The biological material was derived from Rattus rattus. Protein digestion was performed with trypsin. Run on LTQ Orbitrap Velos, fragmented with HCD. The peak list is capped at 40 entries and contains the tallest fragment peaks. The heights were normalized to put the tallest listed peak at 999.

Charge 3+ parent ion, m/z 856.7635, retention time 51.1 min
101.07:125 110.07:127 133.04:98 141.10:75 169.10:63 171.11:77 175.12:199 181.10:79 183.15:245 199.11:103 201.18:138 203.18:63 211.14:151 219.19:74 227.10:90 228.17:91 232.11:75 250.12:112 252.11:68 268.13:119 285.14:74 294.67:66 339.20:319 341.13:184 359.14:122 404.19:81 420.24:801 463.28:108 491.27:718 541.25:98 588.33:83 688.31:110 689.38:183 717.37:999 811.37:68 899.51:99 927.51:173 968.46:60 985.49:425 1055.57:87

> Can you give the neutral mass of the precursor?
(m/z − 1.00728) × 3 = 2567.269 Da.

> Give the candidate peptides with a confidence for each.
1) (+304.21)-DAPEPLQAPTC(+57.02)VPSLFHNDR: 99%

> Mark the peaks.
101.07 = Imm-Q | 110.07 = Imm-H | 133.04 = Imm-C(cam) | 141.10 = int AP-CO | 169.10 = int AP | 171.11 = int PT-CO | 175.12 = y(1) | 181.10 = int PT-H2O | 183.15 = int PL-CO | 199.11 = int PT | 211.14 = int PL | 227.10 = int PE | 252.11 = int HN | 285.14 = int FH | 339.20 = int PLQ | 341.13 = int PTC(+57.02)-H2O | 359.14 = int PTC(+57.02) | 404.19 = y(3) | 420.24 = b(1) | 463.28 = a(2) | 491.27 = b(2) | 541.25 = y(4) | 588.33 = b(3) | 688.31 = y(5) | 689.38 = a(4) | 717.37 = b(4) | 899.51 = a(6) | 927.51 = b(6) | 968.46 = y(8)-NH3 | 985.49 = y(8) | 1055.57 = b(7)